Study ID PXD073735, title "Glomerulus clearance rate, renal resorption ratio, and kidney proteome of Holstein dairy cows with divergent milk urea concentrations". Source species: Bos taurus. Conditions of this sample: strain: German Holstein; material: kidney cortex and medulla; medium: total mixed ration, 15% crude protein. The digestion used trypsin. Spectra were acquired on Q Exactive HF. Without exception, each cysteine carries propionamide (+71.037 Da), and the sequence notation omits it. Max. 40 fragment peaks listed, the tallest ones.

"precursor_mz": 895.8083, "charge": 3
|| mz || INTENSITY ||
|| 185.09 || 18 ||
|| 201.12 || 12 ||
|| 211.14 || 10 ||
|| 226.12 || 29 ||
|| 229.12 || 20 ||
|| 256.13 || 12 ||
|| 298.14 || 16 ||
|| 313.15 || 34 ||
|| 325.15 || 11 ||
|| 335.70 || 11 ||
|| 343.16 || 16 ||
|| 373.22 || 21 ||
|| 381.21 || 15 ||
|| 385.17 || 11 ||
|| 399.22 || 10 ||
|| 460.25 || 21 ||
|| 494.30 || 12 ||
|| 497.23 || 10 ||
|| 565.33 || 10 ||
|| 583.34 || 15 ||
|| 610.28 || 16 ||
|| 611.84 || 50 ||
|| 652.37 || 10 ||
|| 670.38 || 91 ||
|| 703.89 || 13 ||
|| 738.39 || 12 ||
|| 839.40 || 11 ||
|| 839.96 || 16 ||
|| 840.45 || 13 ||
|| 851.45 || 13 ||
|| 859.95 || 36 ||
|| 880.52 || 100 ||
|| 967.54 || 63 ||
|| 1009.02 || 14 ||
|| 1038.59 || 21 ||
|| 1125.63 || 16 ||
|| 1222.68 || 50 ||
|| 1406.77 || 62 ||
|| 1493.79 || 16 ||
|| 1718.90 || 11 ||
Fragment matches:
y3 +PTR: 373.22
y4 +S: 460.25
y6 2+ +PL: 335.70
y8 +PL: 880.52
y9 +S: 967.54
y10 +A: 1038.59
y11 +S: 1125.63
y12 +P: 1222.68
y12 2+: 611.84
y14 +PS: 1406.77
y14 2+: 703.89
y15 +S: 1493.79
y17 +PQ: 1718.90
y17 2+: 859.95
b2 +EV: 229.12
b4 +LG: 399.22
b6 +LA: 583.34
b7 +S: 670.38
y15-H2O 2+: 738.39
y17-NH3 2+: 851.45
b4-H2O: 381.21
b5-H2O: 494.30
b6-H2O: 565.33
b7-H2O: 652.37
a2: 201.12
internal-SP: 185.09
internal-PL: 211.14
internal-PQ: 226.12
internal-ASP: 256.13
internal-PAE: 298.14
internal-PQS: 313.15
internal-SPSA: 343.16
internal-SPAE: 385.17
internal-PQSPS: 497.23
internal-PAEPQS: 610.28
Peptide call: EVLGLASPAEPQSPSPSASPLPLSPTR (confidence 0.99)
Modifications: none | Formula: C118H193N31O40 | Calculated mass: 2684.4021 Da | Error: +0.4 ppm | Bond coverage: 15 of 26 | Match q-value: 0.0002 | Protein match: TBC1 domain family member 17 (TBC1D17, F1N196) | Taxon: Bos taurus | Stretches of unproven order: E1-V2, L3-G4, L5-A6, P8-E10, P11-Q12, P14-S15, P20-L21, P22-L23, P25-R27